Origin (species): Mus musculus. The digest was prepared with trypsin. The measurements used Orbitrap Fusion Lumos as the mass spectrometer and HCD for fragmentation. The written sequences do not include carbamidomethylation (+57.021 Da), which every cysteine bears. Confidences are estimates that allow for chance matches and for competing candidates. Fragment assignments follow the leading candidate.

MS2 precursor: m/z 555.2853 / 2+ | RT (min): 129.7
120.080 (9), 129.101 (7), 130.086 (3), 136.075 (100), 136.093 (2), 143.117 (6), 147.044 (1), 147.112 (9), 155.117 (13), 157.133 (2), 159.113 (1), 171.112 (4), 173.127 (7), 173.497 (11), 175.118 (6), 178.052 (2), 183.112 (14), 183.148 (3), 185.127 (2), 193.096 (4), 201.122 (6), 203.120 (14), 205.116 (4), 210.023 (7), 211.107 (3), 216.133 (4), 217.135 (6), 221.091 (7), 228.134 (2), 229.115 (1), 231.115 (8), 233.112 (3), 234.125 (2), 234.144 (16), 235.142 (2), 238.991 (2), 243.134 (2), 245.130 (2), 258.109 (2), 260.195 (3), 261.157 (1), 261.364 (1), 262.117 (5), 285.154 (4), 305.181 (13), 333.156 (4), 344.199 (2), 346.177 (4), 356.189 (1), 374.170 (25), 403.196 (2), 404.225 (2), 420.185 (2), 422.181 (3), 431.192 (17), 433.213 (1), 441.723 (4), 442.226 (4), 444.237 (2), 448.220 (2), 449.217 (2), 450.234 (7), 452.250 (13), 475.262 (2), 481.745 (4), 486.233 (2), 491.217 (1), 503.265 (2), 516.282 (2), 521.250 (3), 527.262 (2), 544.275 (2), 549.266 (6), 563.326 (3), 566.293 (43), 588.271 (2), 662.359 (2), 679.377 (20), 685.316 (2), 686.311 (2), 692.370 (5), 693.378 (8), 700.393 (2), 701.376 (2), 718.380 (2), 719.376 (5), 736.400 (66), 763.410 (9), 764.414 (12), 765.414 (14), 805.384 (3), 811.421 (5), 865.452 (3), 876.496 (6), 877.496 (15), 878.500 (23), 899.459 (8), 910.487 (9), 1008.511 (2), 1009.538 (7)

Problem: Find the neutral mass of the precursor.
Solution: 1108.556 Da = 2 × (m/z − 1.00728).

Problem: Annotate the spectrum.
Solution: 120.080 imm F | 129.101 y1-H2O | 130.086 y1-NH3 | 136.075 imm Y | 143.117 int(GL-CO) | 147.112 y1 | 171.112 int(GL) | 183.112 a2 | 193.096 b2-H2O | 211.107 b2 | 216.133 y2-H2O | 221.091 int(YG) | 228.134 int(LN) | 234.125 int(NF-CO) | 234.144 y2 | 262.117 int(NF) | 285.154 int(GLN) | 305.181 y3 | 333.156 int(NFA) | 346.177 a3 | 374.170 b3 | 403.196 a4 | 420.185 int(NFAS) | 431.192 b4 | 441.723 y8-NH3^2+ | 442.226 y8-NH3^2+ M+1 | 448.220 int(YGLN) | 450.234 y8^2+ | 452.250 y4 | 516.282 a5 | 544.275 b5 | 549.266 y5-NH3 | 566.293 y5 | 679.377 y6 | 718.380 y7-H2O | 719.376 y7-NH3 | 736.400 y7 | 805.384 b7 | 899.459 y8

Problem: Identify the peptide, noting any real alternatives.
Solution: (pyro)-QVYGLNFASK
ID confidence: 99%

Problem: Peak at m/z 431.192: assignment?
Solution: m/z 431.192 = b4; the first 4 residues (QVYG), charge 1+.